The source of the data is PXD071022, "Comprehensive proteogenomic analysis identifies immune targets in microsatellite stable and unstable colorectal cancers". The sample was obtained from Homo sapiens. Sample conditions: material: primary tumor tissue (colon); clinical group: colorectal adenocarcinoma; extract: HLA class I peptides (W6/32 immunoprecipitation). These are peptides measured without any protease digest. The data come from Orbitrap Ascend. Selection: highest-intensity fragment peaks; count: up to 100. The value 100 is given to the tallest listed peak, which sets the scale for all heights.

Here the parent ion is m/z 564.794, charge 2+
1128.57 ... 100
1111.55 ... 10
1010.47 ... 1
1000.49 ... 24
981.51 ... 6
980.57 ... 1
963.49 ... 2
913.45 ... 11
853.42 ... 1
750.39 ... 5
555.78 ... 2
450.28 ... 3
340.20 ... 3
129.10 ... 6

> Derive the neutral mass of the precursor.
In daltons, 1127.573, from (m/z − 1.00728) × 2.

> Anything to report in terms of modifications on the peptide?
No.

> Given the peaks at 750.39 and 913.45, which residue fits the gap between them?
Peak-to-peak difference 163.06; matches tyrosine (Y), residue mass 163.06.

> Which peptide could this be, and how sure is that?
KSYGNEKRF
Probability correct: 99%
Next best: -

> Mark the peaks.
y3 450.28
y6 750.39
y7 913.45
y8 1000.49
b8 963.49
p-H2O^2 555.78
p 1128.57

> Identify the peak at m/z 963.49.
The peak at m/z 963.49 comes from b8, that is, the first 8 residues (KSYGNEKR), charge 1+.

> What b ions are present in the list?
b8.

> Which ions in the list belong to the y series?
y3, y6, y7 and y8.